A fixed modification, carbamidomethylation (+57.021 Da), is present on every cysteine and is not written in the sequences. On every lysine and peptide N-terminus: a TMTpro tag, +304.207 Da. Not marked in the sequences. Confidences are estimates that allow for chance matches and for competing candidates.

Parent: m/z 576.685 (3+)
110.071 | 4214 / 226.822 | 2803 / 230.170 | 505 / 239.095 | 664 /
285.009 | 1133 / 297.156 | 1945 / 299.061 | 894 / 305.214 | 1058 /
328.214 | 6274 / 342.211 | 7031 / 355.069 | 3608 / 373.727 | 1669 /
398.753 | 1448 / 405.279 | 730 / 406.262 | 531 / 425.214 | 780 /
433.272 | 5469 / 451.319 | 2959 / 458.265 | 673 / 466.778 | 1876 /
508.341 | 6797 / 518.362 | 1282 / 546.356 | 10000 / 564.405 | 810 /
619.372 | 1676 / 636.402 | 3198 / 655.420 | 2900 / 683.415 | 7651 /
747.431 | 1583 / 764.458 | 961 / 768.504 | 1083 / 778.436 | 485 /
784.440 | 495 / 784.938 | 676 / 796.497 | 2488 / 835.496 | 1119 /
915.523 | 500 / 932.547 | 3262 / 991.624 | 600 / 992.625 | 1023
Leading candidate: QLHLPAQQGK
Confidence: almost certain
Mods: only the fixed ones
Monoisotopic mass: 1727.0339 Da
Backbone bonds with an ion: 9 of 9
Order taken from the database: none
Ion assignments: [(546.356, "b2"), (683.415, "b3"), (342.211, "b3^2+"), (508.341, "y2"), (433.272, "b1"), (110.071, "Imm-H"), (932.547, "y6"), (636.402, "y3"), (451.319, "y1"), (655.420, "a3"), (796.497, "b4"), (297.156, "int. PAQ"), (466.778, "y6^2+"), (619.372, "y3-NH3"), (747.431, "y4-NH3"), (398.753, "b4^2+"), (518.362, "a2"), (835.496, "y5"), (768.504, "a4"), (305.214, "intact tag"), (764.458, "y4"), (425.214, "int. PAQQ"), (405.279, "a1"), (458.265, "y6-NH3^2+"), (915.523, "y6-NH3")]

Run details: Material from Bdellovibrio bacteriovorus HD100 was analysed. The sample: strain: HD100 and K-12 MG1655; material: cell pellet; genotype: wild type; medium: Ca/HEPES buffer. The protease here was trypsin. Acquired on Orbitrap Fusion Lumos.